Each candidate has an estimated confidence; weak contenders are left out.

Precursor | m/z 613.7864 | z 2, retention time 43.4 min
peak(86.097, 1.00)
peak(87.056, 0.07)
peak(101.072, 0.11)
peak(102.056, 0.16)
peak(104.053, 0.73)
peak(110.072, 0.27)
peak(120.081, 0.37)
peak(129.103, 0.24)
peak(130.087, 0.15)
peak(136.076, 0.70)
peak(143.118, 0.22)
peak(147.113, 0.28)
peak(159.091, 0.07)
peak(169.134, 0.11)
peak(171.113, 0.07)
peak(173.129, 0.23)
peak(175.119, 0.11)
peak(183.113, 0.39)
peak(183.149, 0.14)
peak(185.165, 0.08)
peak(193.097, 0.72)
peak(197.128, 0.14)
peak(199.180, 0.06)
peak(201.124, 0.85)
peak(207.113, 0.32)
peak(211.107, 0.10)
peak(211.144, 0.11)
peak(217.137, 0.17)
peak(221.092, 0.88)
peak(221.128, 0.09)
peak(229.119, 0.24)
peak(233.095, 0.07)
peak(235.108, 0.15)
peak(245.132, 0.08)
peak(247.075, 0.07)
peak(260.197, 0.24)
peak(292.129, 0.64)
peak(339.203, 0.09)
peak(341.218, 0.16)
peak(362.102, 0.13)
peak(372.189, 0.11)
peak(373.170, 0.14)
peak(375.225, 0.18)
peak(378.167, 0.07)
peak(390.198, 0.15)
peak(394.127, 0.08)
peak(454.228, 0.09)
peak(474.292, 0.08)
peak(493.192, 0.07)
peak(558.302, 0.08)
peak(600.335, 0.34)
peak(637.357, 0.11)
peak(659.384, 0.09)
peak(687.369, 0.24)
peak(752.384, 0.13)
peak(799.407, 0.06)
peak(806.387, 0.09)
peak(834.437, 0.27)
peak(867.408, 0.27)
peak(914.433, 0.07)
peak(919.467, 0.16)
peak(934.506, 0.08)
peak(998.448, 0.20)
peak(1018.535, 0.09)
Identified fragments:
- 86.097: Imm-L/I
- 102.056: a1
- 104.053: Imm-M
- 129.103: y1-18
- 130.087: y1-17
- 136.076: Imm-Y
- 147.113: y1
- 201.124: a2
- 211.107: b2-18
- 229.119: b2
- 260.197: y2
- 362.102: internal MDD
- 375.225: y3
- 378.167: internal DYV
- 394.127: internal DDY
- 474.292: y4
- 493.192: internal DDYV
- 637.357: y5
- 752.384: y6
- 867.408: y7
- 998.448: y8
Candidate sequences:
1. EVMDDYVDLK (99%)
Monoisotopic mass: 1225.5537 Da | Precursor mass error: +3.7 ppm | Observed mass: 1225.558 Da

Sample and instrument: The peptides come from proteins digested with trypsin. Fragment ions were generated by HCD.